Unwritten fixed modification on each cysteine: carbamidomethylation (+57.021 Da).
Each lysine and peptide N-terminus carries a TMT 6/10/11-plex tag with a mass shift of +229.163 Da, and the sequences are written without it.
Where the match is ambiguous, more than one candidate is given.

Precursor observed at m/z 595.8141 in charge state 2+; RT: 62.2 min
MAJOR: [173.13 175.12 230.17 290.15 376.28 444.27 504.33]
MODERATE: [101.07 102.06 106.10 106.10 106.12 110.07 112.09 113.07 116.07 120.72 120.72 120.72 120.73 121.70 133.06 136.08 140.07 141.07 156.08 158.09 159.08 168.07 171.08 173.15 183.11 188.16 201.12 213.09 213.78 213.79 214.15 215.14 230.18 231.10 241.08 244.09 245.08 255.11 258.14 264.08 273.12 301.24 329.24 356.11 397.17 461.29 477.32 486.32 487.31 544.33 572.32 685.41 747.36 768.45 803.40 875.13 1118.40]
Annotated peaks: immonium Q 101.07 | immonium R-NH3 112.09 | y1-NH3 158.09 | y1 175.12 | cleaved tag 230.17 | y2-NH3 273.12 | y2 290.15 | a1 301.24 | b1 329.24 | b2 444.27 | a3 544.33 | b3 572.32 | b4 685.41 | y6 747.36 | b5-H2O 768.45
Sequence: VDQLTDDR (confidence 0.99)
Modified residues: only the fixed ones; Precursor error: -0.4 ppm; Intensity explained: 43%; Protein match: Structural maintenance of chromosomes protein (glu, Q9U6I2); Measured neutral mass: 1189.614 Da; Order not fixed by the main ion series: T5-D6

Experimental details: The sample is from Drosophila melanogaster. The digest was prepared with trypsin. Frag. method: HCD.